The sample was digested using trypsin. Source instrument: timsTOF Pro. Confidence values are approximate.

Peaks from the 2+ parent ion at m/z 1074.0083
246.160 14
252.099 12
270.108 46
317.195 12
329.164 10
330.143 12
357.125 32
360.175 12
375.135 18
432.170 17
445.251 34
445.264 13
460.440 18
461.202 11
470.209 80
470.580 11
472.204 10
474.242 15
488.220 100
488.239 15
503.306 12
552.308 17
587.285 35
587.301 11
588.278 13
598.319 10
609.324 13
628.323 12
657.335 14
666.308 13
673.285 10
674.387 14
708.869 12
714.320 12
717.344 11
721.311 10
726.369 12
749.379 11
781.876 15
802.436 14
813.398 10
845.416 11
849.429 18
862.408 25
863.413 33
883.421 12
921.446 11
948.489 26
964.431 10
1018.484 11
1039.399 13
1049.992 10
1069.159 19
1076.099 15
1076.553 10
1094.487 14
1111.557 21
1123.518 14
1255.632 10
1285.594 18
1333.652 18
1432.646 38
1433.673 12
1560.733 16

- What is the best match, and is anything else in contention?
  {"(+42.01)-AC(+71.04)SIVQFC(+71.04)YFQDLQAAR": "99%"}

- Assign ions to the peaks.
  246.160 = y2, 317.195 = y3, 445.251 = y4, 948.489 = y8, 1111.557 = y9, 1285.594 = y10, 1432.646 = y11, 1560.733 = y12, 375.135 = b3, 488.220 = b4, 587.285 = b5, 862.408 = b7, 921.446 = y15-18^2, 357.125 = b3-18, 470.209 = b4-18, 474.242 = internal C(+71.04)SIV

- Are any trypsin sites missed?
  No missed cleavages.

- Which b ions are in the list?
  b3, b4, b5 and b7.